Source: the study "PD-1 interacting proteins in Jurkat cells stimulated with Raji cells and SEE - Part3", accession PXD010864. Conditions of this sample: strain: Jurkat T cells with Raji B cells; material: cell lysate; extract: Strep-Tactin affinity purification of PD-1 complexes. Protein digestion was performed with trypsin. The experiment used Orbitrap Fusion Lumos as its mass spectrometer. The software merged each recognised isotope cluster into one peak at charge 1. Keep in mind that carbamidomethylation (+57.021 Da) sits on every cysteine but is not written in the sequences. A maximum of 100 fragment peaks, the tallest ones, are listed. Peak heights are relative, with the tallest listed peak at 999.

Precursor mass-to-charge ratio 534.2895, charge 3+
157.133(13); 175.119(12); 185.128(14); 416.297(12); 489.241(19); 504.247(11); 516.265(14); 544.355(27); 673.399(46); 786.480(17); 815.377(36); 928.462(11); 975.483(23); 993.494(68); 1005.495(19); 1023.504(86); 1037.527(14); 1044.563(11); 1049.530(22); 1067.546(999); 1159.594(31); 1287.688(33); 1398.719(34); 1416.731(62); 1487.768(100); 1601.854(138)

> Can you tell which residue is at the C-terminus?
R (arginine).

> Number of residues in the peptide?
Its length is 13 residues.

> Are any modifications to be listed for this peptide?
Modifications to report: none.

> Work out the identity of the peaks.
y1 (175.119), y3 (416.297), y4 (544.355), y5 (673.399), y6 (786.480), y8 (1044.563), y9 (1159.594), y10 (1287.688), y11 (1416.731), y12 (1487.768), b2 (185.128), b7 (815.377), b8 (928.462), y11-H2O (1398.719), a2 (157.133)

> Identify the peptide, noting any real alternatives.
IAEKDEEIEQLKR [99%]